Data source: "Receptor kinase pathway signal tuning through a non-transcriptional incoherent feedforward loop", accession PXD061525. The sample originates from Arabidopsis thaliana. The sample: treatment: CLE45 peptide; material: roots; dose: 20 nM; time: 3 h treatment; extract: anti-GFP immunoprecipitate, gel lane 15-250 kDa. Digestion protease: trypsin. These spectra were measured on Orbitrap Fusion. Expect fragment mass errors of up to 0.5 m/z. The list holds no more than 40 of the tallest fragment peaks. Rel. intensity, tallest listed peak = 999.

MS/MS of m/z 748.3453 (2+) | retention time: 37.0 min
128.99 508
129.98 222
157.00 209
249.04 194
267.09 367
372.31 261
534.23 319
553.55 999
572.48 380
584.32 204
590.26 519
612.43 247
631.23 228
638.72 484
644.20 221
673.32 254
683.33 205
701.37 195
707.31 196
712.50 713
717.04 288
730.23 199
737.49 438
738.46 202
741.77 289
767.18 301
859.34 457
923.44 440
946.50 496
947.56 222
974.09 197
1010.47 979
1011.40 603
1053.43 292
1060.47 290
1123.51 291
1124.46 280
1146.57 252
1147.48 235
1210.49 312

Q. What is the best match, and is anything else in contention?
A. GVESLSWM[Oxidation]GNNSAK (near certain)

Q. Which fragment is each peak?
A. a2 or y1-H2O (128.99), b2 (157.00), y6 (590.26), y7 (737.49), y7 isotope (738.46), y8 (923.44), y9 (1010.47), y9 isotope (1011.40), b10-NH3 (1060.47), y10 (1123.51), y11 (1210.49)

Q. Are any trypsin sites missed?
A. There are none.

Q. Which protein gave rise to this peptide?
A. AT3g04650/F7O18_13 (At3g04650, Q9SR09), residues 307 to 320; the same sequence is also encoded elsewhere (other genes: 2).